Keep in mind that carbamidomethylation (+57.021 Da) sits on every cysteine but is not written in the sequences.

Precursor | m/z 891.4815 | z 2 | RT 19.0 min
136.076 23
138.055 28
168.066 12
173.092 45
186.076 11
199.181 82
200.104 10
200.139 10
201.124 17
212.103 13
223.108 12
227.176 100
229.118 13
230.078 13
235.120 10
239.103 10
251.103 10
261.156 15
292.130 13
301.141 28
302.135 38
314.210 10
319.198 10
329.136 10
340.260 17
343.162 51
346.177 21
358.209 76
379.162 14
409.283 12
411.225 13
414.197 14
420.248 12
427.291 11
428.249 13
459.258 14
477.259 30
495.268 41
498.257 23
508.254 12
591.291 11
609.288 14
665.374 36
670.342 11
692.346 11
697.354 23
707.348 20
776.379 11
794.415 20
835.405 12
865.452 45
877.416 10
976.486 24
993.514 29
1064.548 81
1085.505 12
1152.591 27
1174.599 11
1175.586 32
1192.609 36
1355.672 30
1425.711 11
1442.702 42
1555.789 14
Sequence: LLLSYQAQAEGIHPNK
Conf.: 99%
Could also be: none
Theoretical neutral mass: 1780.9472 Da
Precursor error: +0.7 ppm
Cleavages seen: 12 of 15
Protein: MoxR-related protein (VC_A0175, Q9KMZ1)
Location: 291-306
Species: Vibrio cholerae
Precursor neutral mass: 1780.948 Da
Ions assigned: 261.156 -> y(2) | 358.209 -> y(3) | 495.268 -> y(4) | 665.374 -> y(6) | 794.415 -> y(7) | 865.452 -> y(8) | 993.514 -> y(9) | 1064.548 -> y(10) | 1192.609 -> y(11) | 1355.672 -> y(12) | 1442.702 -> y(13) | 1555.789 -> y(14) | 227.176 -> b(2) | 340.260 -> b(3) | 427.291 -> b(4) | 477.259 -> y(4)-H2O | 976.486 -> y(9)-NH3 | 1175.586 -> y(11)-NH3 | 409.283 -> b(4)-H2O | 199.181 -> a(2) | 200.104 -> QA internal | 201.124 -> LS internal | 212.103 -> PN internal | 223.108 -> SY-CO internal | 235.120 -> HP internal | 251.103 -> SY internal | 292.130 -> YQ internal | 314.210 -> LLS internal | 379.162 -> SYQ internal | 136.076 -> imm(Y)

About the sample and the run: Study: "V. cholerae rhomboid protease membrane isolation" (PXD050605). The origin of the sample is Vibrio cholerae O1 biovar El Tor str. N16961. Digestion enzyme: trypsin. The instrument used was Orbitrap Fusion Lumos.